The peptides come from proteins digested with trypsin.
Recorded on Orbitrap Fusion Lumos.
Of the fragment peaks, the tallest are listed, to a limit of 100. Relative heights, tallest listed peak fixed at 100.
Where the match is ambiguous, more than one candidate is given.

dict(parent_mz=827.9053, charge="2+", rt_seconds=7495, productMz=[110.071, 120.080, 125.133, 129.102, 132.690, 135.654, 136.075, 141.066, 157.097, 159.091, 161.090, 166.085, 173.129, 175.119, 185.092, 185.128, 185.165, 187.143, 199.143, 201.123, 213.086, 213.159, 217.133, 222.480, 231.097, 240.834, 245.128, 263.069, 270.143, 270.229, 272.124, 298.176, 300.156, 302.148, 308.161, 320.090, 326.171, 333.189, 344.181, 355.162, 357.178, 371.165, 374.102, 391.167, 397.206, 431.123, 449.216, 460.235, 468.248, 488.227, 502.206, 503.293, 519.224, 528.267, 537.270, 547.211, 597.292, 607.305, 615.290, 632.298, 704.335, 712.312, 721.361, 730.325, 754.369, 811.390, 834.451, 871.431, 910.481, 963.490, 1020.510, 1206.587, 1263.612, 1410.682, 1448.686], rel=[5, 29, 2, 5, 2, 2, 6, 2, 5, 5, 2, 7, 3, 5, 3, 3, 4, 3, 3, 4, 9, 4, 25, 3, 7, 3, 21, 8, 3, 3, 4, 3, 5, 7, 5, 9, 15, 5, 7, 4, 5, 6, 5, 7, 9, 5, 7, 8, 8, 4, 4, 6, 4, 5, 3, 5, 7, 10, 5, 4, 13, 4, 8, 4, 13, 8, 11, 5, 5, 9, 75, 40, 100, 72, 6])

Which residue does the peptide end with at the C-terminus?
Arginine, R.

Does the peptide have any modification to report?
Yes: dioxidation on W9.

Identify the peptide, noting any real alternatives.
- FPFGWGELW(diox)GIASR (highly likely, 90%)

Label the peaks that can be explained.
120.080 (Imm-F) | 159.091 (Imm-W) | 175.119 (y1) | 185.128 (internal IA) | 217.133 (a2) | 245.128 (b2) | 300.156 (internal GEL) | 302.148 (internal PFG) | 333.189 (y3) | 449.216 (b4) | 488.227 (internal PFGW) | 503.293 (y5) | 704.335 (y6-NH3) | 721.361 (y6) | 754.369 (y13^2) | 834.451 (y7) | 963.490 (y8) | 1020.510 (y9) | 1206.587 (y10) | 1263.612 (y11) | 1410.682 (y12)